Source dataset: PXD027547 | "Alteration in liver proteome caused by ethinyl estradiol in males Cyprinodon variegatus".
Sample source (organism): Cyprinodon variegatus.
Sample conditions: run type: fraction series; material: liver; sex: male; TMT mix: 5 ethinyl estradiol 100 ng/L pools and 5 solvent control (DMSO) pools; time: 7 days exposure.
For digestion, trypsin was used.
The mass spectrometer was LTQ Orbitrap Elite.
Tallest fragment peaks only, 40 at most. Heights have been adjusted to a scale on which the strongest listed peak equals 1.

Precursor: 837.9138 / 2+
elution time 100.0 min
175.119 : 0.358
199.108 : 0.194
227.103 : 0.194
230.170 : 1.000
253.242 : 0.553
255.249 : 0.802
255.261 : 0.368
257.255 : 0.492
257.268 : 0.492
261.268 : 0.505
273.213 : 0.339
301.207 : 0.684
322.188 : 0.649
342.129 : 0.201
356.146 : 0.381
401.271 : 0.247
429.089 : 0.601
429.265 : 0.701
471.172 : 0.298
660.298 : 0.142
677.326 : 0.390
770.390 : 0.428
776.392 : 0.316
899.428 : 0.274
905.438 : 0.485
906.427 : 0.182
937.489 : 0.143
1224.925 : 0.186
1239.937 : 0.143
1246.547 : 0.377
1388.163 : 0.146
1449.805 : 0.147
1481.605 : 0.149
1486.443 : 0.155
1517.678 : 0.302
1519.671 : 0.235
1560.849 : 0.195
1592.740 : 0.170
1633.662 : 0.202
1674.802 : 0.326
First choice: [+229.1629]-AQPEDEVPEEFR, secure, 99%
Formula: C70[13C]4H112N17[15N]O26
Matched intensity: 51%
Bonds covered: 7 of 11
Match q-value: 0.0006
Organism: Cyprinodon variegatus
Precursor neutral mass: 1673.813 Da
Order taken from the database: P3-D5, P8-E10
Interpreted peaks: 175.12 = y1 | 322.19 = y2 | 677.33 = y5 | 776.39 = y6 | 905.44 = y7 | 1246.55 = y10 | 301.21 = b1 | 429.27 = b2 | 770.39 = b5 | 899.43 = b6 | 660.30 = y5-NH3 | 273.21 = a1 | 401.27 = a2 | 342.13 = internal PED | 356.15 = internal PEE | 471.17 = internal PEDE | 230.17 = whole tag